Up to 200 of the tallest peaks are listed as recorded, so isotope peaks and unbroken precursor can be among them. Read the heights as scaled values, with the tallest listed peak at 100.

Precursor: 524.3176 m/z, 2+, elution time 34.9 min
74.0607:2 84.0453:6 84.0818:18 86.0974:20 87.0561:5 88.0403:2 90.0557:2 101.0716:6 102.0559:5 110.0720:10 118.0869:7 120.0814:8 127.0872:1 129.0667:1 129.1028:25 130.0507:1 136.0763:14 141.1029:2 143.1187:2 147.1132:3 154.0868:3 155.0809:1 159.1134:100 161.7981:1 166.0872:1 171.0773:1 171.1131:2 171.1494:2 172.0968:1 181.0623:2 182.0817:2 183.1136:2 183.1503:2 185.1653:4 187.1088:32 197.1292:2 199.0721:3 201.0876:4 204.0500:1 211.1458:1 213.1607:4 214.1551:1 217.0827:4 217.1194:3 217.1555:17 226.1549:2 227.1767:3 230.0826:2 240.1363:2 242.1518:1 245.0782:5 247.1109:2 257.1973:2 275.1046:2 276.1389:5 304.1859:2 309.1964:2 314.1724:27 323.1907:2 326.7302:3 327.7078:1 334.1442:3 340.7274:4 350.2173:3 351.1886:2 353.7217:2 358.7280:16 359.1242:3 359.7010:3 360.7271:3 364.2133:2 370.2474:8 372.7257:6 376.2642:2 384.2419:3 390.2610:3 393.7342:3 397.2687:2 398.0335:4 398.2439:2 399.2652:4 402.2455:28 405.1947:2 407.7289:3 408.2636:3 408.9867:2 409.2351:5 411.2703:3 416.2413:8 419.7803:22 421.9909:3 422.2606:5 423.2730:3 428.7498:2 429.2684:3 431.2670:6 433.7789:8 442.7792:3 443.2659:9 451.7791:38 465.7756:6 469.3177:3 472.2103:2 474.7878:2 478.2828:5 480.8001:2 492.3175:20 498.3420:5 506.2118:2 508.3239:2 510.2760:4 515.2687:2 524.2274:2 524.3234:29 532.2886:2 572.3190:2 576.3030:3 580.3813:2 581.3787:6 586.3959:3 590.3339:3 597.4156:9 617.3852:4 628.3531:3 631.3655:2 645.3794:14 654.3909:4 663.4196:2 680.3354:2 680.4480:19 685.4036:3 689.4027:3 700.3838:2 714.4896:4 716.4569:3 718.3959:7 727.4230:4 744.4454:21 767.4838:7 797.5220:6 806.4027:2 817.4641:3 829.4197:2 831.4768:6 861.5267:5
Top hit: SVM[+15.9949]KKQIVV
Certainty: 0.99
Close rivals: none
Mods: oxidation on M3
Formula: C46H86N12O13S
Precursor mass error: +4.6 ppm
Bonds covered: 8 of 8
Protein match: Protein GREB1 (GREB1, Q4ZG55)
Residues: 1763-1771
Species: Homo sapiens
Observed mass: 1046.621 Da
Stretches of unproven order: none
Ions assigned:
84.0453: imm(Q-NH3)
84.0818: imm(K-NH3)
86.0974: imm(L/I)
101.0716: imm(Q)
118.0869: y1
159.1134: a2
187.1088: b2
217.1555: y2
334.1442: b3
351.1886: b6-NH3(2+)
359.7010: b6(2+)
370.2474: internal-KQI
398.2439: b4-CH4SO
399.2652: y7-CH4SO(2+)
407.7289: b7-NH3(2+)
416.2413: b7(2+)
431.2670: y7(2+)
465.7756: b8(2+)
469.3177: internal-KQIV
480.8001: y8(2+)
492.3175: precursor-CH4SO(2+)
498.3420: internal-KKQI
572.3190: b5-H2O
586.3959: y5
590.3339: b5
700.3838: b6-H2O
714.4896: y6
718.3959: b6
767.4838: b7-CH4SO
797.5220: y7-CH4SO
831.4768: b7
861.5267: y7

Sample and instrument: Sample source (organism): Homo sapiens. Recorded for this sample: extract: MHC class I immunoprecipitated peptides. Take into account that no protease digestion was applied to these peptides. Source instrument: orbitrap.